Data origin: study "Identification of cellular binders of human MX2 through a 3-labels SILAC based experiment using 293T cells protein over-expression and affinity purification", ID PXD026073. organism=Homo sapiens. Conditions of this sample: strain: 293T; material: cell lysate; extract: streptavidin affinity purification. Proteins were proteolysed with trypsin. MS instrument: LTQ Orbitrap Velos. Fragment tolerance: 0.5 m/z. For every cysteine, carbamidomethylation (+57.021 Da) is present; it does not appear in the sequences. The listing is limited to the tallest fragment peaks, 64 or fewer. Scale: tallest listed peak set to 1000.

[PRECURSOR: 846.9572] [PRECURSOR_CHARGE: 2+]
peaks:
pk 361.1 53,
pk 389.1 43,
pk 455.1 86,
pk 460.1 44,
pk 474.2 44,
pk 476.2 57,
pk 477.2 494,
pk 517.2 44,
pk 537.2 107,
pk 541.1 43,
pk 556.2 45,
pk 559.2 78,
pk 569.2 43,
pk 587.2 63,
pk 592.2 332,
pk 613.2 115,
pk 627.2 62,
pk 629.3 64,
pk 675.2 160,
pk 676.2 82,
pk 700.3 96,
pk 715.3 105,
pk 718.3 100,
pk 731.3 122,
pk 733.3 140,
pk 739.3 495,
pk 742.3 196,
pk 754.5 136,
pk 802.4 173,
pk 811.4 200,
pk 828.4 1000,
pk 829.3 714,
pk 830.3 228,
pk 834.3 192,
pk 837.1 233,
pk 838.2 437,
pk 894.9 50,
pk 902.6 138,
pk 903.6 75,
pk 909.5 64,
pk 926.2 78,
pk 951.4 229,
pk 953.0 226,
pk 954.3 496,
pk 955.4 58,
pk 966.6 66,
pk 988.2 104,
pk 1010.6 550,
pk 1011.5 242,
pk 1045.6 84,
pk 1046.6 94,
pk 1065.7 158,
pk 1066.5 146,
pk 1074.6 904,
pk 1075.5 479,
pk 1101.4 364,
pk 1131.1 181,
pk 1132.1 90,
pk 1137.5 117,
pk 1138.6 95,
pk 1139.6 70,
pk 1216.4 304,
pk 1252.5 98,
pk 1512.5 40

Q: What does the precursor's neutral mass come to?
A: Computed: 1691.900 Da. Method: (m/z − 1.00728) × 2.

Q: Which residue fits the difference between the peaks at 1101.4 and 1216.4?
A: The gap comes to 115.0. The residue that fits is aspartate (D), residue mass 115.0.

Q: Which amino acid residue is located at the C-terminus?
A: R (arginine).

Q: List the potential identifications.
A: IDVIDWLVFDPAQR(+6) 0.99

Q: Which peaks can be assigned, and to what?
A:
ion	m/z
b(8)	954.3
y(6)	739.3
y(4)	477.2
b(9)	1101.4
y(5)	592.2
b(10)	1216.4
y(8)	951.4
b(6)	742.3
y(9)	1137.5
y(10)	1252.5
y(9) M+1	1138.6
b(8) M+1	955.4
y(8)(2+)	476.2
b(5)	556.2
y(4)-17	460.1
y(9)(2+)	569.2
b(13)	1512.5

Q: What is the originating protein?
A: Nuclear pore complex protein Nup107 (NUP107, P57740), residues 672 to 685.